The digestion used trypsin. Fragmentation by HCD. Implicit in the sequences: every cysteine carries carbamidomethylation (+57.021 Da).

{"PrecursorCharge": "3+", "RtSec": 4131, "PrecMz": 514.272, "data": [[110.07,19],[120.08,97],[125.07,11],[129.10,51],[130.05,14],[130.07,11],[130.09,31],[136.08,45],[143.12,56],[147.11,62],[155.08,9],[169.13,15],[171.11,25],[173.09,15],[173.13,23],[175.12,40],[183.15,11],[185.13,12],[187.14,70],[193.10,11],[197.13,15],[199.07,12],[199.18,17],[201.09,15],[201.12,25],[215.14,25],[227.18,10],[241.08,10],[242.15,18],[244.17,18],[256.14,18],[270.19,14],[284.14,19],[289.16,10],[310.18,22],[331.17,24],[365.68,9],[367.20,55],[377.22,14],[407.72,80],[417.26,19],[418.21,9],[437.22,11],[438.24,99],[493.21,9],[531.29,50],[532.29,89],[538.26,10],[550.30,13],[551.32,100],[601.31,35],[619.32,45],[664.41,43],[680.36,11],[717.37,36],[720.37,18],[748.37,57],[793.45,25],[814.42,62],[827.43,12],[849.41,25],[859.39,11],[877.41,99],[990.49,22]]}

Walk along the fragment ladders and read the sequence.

With m/z 514.272 and charge 3+, the precursor has a neutral mass of 1539.794 Da.

y series (read from the C-terminus; start 19.018, water plus a proton):
y1 147.11: +128.09 = K
y2 310.18: +163.07 = Y
y3 367.20: +57.02 = G
y4 438.24: +71.04 = A
y5 551.32: +113.08 = L/I
y6 664.41: +113.09 = L/I
y7 793.45: +129.04 = E
Remainder from the last y ion to MH+: 747.35 = an unassigned stretch

In the b series, reading runs from the N-terminus and begins at a proton (1.007):
b2 270.19: +269.18 = maybe L/I + R; order not shown
b3 417.26: +147.07 = F
b4 532.29: +115.03 = D
b5 619.32: +87.03 = S
b6 748.37: +129.05 = E
b7 877.41: +129.04 = E
b8 990.49: +113.08 = L/I

Partial sequence: <gap 269.18>FDSEELLAGYK. Mass does not tell L from I, so L stands for either.

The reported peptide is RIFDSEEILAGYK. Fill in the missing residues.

269.18 = RI (calculated 269.185)
Its calculated mass is 1539.793 Da, and the precursor gives 1539.794.

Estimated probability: 0.99
Peaks accounted for: F immonium 120.08 | y(1)-H2O 129.10 | y(1)-NH3 130.09 | Y immonium 136.08 | y(1) 147.11 | internal LA 185.13 | internal IL-CO 199.18 | internal IL 227.18 | internal LAG 242.15 | b(2) 270.19 | y(2) 310.18 | b(6)-H2O++ 365.68 | y(3) 367.20 | b(3) 417.26 | y(4) 438.24 | b(4) 532.29 | y(5) 551.32 | b(5)-H2O 601.31 | b(5) 619.32 | y(6) 664.41 | a(6) 720.37 | b(6) 748.37 | y(7) 793.45 | a(7) 849.41 | b(7)-H2O 859.39 | b(7) 877.41 | b(8) 990.49